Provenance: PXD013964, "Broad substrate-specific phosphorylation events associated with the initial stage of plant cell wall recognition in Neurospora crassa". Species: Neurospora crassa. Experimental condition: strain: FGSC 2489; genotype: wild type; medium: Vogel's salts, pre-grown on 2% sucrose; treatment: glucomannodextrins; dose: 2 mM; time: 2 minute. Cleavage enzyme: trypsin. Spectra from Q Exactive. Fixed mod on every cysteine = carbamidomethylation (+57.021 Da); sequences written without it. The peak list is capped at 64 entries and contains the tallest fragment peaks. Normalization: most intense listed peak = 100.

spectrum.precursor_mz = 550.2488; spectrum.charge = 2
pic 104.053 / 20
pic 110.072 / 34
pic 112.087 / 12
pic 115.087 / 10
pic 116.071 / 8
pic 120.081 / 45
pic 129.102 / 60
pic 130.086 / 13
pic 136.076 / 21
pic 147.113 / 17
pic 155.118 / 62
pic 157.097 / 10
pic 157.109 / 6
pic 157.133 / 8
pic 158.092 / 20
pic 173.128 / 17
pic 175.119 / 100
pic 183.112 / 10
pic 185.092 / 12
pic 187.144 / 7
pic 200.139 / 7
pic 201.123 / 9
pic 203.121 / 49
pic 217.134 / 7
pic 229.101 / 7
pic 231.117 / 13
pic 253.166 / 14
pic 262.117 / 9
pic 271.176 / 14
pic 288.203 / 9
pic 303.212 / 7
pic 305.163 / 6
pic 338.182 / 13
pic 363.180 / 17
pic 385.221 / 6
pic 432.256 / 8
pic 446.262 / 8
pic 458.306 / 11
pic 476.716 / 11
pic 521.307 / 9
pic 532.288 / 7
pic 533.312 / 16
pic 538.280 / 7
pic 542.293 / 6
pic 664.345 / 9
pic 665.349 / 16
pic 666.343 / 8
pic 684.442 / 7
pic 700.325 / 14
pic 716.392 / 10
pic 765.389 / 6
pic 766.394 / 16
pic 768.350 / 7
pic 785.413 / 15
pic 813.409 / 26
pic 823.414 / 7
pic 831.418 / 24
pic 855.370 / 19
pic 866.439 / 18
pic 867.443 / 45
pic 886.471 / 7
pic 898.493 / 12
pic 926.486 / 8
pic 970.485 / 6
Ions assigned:
147.113 → y(1)
768.350 → y(6)
855.370 → y(7)
476.716 → y(8)²⁺
129.102 → y(1)-H2O
130.086 → y(1)-NH3
217.134 → a(2)
120.081 → immonium F
136.076 → immonium Y
Call: FPSEAEYEK, 90%
Precursor mass error: -3.6 ppm
Matched intensity: 19%
Cleavages seen: 4 of 8
Protein's organism: Neurospora crassa
Measured neutral mass: 1098.483 Da